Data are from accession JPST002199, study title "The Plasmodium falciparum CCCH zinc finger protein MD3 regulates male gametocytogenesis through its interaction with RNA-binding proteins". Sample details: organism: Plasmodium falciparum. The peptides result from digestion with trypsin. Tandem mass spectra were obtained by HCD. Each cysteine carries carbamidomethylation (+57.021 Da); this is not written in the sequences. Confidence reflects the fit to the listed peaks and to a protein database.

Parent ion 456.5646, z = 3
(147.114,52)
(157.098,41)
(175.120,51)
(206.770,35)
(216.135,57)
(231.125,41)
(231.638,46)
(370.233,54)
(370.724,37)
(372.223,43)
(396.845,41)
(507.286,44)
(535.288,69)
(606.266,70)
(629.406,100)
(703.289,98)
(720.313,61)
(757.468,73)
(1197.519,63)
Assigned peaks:
mz,ion
147.114,y(1)
157.098,int(GV)
216.135,b(2)
372.223,b(4)
535.288,b(5)
606.266,y(5)
703.289,y(6)-NH3
720.313,y(6)
Ranked matches:
1. SKGVYINTNDEK, 0.99
PTMs: none; Chemical formula: C58H94N16O22; Mass error: -0.6 ppm; Explained intensity: 46%; Bonds covered: 6 of 11; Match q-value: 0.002